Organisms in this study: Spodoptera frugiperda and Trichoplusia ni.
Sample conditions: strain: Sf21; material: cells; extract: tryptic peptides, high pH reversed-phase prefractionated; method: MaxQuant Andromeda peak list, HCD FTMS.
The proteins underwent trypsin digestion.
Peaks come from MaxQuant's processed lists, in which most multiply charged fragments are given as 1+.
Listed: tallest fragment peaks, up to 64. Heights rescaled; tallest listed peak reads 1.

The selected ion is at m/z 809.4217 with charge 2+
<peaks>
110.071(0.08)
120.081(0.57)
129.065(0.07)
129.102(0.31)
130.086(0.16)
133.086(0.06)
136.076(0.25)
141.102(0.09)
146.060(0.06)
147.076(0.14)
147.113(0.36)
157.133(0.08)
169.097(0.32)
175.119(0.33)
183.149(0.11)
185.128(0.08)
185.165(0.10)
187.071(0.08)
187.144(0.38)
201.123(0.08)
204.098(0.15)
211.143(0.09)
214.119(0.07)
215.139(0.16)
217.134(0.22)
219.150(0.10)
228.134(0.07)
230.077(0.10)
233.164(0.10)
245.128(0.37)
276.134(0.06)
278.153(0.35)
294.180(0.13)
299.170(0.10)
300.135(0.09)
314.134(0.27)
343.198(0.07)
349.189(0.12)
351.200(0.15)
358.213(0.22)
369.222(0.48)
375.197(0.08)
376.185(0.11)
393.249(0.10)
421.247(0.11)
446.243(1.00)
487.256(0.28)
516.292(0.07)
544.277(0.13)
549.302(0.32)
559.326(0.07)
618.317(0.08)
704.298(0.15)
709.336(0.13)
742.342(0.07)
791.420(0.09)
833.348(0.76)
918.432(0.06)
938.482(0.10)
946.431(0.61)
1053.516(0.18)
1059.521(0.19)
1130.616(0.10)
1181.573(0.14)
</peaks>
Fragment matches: 175.119 -> y1, 559.326 -> y4, 129.065 -> b2, 446.243 -> b5, 946.431 -> b9, 1059.521 -> b10, 918.432 -> a9, 276.134 -> internal AGF, 120.081 -> F immonium
Peptide: GAGFIEEQNLIDRR
Confidence: strong
Also possible: none in contention
Modifications: none
Chemical formula: C69H112N22O23
Calculated mass: 1616.8271 Da
Matched intensity: 25%
Cleavages seen: 5 of 13
Protein's organism: Trichoplusia ni
Neutral mass: 1616.829 Da